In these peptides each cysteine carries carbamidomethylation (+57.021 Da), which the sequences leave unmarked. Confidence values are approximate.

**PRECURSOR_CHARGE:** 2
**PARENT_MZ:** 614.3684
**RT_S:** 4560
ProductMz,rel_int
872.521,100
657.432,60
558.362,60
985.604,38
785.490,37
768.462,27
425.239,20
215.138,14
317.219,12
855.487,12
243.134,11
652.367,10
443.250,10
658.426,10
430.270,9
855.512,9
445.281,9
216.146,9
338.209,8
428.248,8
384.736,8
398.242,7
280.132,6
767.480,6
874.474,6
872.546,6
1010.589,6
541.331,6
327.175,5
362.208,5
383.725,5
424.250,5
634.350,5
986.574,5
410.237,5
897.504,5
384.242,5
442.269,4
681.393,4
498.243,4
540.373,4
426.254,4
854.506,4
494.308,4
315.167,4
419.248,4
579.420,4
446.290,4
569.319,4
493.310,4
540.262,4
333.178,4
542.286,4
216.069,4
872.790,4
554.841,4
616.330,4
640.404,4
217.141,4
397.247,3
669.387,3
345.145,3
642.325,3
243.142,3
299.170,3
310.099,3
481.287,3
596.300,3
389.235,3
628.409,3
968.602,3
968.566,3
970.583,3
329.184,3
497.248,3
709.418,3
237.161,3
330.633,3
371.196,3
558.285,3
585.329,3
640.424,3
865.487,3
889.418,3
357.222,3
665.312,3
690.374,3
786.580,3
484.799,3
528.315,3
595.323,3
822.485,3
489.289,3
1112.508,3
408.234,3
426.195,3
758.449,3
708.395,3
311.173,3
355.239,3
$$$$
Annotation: 317.219 = y3+ +GLK | 445.281 = y4+ +Q | 558.362 = y5+ +L | 657.432 = y6+ +V | 785.490 = y7+ +Q | 872.521 = y8+ +S | 985.604 = y9+ +L | 493.310 = y9++ | 243.134 = b2+ +EL | 443.250 = b4+ +LS | 428.248 = y4-NH3+ | 541.331 = y5-NH3+ | 640.404 = y6-NH3+ | 768.462 = y7-NH3+ | 384.736 = y7-NH3++ | 854.506 = y8-H2O+ | 855.487 = y8-NH3+ | 338.209 = b3-H2O+ | 425.239 = b4-H2O+ | 652.367 = b6-H2O+ | 215.138 = a2+ | 299.170 = internal LQG | 311.173 = internal LSQ-H2O | 315.167 = internal SQV | 329.184 = internal LSQ | 398.242 = internal VLQG | 442.269 = internal LLSQ
Suggested sequence: ELLSQVLQGLK (99%)
Modified residues: none | Chemical formula: C55H98N14O17 | Error: -1.0 ppm | Explained intensity: 62% | Bond coverage: 7 of 10 | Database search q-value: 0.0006

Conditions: The sample is from Adineta vaga. Conditions of this sample: material: whole animal soluble protein extract. Proteolysis was carried out with trypsin. Instrument used: timsTOF Pro.